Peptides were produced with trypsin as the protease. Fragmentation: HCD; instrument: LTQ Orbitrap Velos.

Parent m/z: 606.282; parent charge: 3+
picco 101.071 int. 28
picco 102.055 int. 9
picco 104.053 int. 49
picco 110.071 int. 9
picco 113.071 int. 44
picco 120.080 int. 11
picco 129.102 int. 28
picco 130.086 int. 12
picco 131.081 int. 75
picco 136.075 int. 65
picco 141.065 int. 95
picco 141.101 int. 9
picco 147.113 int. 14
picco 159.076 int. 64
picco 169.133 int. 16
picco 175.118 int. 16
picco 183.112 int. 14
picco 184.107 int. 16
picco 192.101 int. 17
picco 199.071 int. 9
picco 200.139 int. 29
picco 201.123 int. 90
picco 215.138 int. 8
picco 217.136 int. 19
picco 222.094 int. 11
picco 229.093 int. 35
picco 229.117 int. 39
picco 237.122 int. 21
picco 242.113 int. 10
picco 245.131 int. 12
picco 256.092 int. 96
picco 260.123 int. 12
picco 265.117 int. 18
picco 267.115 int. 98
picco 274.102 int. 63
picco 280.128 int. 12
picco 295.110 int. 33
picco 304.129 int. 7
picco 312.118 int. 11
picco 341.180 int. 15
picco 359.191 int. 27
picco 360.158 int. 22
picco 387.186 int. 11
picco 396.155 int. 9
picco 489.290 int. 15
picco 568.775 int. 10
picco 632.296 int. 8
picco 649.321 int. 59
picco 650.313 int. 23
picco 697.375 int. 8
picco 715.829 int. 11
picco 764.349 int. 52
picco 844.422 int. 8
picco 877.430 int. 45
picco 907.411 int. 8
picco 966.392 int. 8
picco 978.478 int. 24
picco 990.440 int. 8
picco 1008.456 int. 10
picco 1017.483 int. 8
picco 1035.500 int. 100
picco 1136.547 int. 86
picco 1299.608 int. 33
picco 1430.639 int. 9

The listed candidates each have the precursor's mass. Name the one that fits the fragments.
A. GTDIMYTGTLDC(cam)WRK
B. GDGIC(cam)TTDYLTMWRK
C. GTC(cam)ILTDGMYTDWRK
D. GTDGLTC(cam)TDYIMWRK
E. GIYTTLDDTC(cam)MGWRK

Candidate A. Tally of matched b and y ions: 16 for A, 2 for B, 3 for C, 4 for D and 2 for E.

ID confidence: near certain
Assigned peaks: y(1) = 147.113, y(3) = 489.290, y(4) = 649.321, y(5) = 764.349, y(6) = 877.430, y(7) = 978.478, y(8) = 1035.500, y(9) = 1136.547, y(9)++ = 568.775, y(10) = 1299.608, y(10)++ = 650.313, y(11) = 1430.639, y(11)++ = 715.829, b(2) = 159.076, b(3) = 274.102, b(4) = 387.186, y(1)-H2O = 129.102, y(1)-NH3 = 130.086, y(4)-NH3 = 632.296, y(8)-H2O = 1017.483, b(2)-H2O = 141.065, b(3)-H2O = 256.092, a(2) = 131.081, a(4) = 359.191, internal DI-CO = 201.123, internal TL = 215.138, internal IM-CO = 217.136, internal DI = 229.117, internal YT-CO = 237.122, internal TGT-H2O = 242.113, internal IM = 245.131, internal TGT = 260.123, internal YT = 265.117, internal MY-CO = 267.115, internal MY = 295.110, internal DIM = 360.158, internal MYT = 396.155, Imm-M = 104.053, Imm-Y = 136.075